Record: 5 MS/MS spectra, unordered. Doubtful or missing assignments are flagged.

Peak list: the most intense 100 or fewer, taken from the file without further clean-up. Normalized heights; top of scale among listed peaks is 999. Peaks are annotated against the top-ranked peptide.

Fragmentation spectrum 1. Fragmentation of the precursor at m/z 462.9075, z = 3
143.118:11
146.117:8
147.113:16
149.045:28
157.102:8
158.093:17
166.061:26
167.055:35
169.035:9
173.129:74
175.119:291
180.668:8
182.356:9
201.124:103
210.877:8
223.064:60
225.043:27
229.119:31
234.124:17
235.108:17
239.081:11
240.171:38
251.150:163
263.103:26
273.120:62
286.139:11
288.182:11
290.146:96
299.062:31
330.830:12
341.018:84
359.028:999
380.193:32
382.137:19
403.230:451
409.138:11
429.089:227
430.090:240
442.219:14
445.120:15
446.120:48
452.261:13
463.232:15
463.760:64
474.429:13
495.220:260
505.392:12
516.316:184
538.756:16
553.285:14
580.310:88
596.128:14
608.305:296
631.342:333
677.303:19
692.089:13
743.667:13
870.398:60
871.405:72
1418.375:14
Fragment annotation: nothing assigned
Interpretation: not identified

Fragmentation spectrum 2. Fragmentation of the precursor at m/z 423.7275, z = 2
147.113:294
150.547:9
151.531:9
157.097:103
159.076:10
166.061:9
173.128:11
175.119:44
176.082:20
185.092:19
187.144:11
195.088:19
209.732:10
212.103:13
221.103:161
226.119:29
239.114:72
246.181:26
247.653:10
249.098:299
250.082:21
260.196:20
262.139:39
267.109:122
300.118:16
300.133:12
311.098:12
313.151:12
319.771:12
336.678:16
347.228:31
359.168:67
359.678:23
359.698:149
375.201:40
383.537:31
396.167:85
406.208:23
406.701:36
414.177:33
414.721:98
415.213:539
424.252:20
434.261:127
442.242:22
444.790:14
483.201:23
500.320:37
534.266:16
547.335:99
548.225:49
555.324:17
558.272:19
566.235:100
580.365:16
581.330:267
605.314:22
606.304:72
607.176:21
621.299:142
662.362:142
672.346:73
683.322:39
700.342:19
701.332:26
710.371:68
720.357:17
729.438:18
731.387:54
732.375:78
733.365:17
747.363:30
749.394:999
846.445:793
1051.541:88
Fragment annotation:
147.113: y1
547.335: y4
662.362: y5
749.394: y6
375.201: y6++
185.092: b2
300.118: b3
700.342: b6
731.387: y6-H2O
683.322: b6-NH3
157.097: a2
672.346: a6
414.721: p-H2O++
415.213: p-NH3++
846.445: p
359.168: int SDR
Interpretation: PSDRPFK (low, 40%)

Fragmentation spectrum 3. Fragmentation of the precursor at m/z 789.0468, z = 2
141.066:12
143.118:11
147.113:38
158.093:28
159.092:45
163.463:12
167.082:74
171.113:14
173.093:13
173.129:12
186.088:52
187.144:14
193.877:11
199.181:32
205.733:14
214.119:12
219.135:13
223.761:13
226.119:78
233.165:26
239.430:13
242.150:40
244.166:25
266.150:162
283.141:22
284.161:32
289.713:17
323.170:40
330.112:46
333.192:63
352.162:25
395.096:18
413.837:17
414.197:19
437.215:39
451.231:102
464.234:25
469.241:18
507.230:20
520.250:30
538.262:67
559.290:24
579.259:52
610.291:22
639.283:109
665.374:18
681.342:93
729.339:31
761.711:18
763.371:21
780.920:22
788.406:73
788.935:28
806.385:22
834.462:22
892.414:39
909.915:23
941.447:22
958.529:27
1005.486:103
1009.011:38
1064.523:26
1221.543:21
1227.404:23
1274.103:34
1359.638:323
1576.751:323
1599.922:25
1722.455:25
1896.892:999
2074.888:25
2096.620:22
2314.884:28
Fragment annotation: nothing assigned
Interpretation: not identified

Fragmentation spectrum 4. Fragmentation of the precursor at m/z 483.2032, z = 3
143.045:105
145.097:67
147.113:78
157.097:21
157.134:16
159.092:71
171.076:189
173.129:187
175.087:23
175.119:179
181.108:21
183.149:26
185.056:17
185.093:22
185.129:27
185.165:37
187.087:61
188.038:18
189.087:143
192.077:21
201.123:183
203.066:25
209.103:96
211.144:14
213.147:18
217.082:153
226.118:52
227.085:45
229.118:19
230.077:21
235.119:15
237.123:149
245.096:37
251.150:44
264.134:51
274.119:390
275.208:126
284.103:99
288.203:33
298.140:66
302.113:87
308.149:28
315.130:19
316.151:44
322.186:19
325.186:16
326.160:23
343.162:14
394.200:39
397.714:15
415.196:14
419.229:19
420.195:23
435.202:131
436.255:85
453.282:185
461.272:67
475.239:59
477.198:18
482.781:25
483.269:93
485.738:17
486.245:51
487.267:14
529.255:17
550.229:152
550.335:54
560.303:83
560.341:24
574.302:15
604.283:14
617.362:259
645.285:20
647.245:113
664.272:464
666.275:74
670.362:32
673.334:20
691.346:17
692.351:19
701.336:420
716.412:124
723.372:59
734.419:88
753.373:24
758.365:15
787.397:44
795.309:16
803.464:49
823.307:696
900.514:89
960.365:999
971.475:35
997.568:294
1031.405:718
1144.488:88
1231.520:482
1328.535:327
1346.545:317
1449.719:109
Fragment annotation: nothing assigned
Interpretation: unidentified

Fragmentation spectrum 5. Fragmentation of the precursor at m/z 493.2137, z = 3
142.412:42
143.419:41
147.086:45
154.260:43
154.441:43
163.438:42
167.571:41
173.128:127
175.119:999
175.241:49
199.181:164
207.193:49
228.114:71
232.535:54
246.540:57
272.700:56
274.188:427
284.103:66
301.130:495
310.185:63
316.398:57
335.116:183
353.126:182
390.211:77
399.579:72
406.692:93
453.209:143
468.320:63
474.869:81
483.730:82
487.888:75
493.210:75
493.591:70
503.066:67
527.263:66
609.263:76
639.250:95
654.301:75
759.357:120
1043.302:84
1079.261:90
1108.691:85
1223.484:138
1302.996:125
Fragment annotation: nothing assigned
Interpretation: unassigned

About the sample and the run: The sample is from Mus musculus. The study identifies RNA sequence elements in mouse 3′ UTRs that direct transcripts to neurites, using a massively parallel reporter assay in neuronal cell lines. Proteins binding the identified localization elements were found by pull-down with desthiobiotinylated RNA probes from lysates of differentiated CAD or N2a cells, followed by LC-MS/MS. The enzyme used for digestion was trypsin. Data acquired on Q Exactive HF. The software merged each recognised isotope cluster into one peak at charge 1.